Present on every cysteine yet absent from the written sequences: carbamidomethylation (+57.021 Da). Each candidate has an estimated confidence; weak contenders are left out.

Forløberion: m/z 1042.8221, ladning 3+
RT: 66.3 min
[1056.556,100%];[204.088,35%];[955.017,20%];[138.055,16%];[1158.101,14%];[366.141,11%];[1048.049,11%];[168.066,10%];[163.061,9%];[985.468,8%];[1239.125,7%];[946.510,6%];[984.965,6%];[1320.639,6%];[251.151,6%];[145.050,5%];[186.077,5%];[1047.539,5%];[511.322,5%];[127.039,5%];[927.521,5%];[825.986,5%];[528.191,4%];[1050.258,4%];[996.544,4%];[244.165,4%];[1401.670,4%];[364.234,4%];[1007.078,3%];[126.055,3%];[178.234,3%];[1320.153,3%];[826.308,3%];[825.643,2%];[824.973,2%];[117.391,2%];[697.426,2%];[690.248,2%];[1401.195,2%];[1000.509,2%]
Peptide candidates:
1. LHINYNN[+1216.4229]LTESVGPLPK with an M+1 precursor, highly likely, 90%
Explained intensity: 71%
Taxon: Mus musculus
Residues the ladder does not order: L1-H2, N4-L8, T9-E10, S11-V12, G13-L15, P16-K17
Matched peaks: y2 +PK at 244.165; y5 +GPL at 511.322; y7 +SV at 697.426; y9 +TE at 927.521; b2 +LH at 251.151; b3 +I at 364.234; oxonium HexNAc fragment at 138.055; oxonium HexNAc-2H2O at 168.066; oxonium HexNAc-H2O at 186.077; oxonium HexNAc at 204.088; oxonium HexHexNAc at 366.141; oxonium Hex2HexNAc at 528.191; Y0²⁺ at 955.017; Y1²⁺ at 1056.556; Y2²⁺ at 1158.101; Y3²⁺ at 1239.125; Y4²⁺ at 1320.153

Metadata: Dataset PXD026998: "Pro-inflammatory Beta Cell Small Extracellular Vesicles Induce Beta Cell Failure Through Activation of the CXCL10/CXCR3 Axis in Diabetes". Taxonomy: Mus musculus. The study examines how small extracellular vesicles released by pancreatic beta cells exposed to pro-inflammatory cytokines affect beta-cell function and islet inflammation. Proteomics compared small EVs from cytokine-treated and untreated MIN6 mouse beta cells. Conditions of this sample: strain: MIN6; material: small extracellular vesicles from beta cells; treatment: pro-inflammatory cytokines. Enzymatic digestion was performed using trypsin. Spectra were recorded on Orbitrap Fusion Lumos using HCD fragmentation.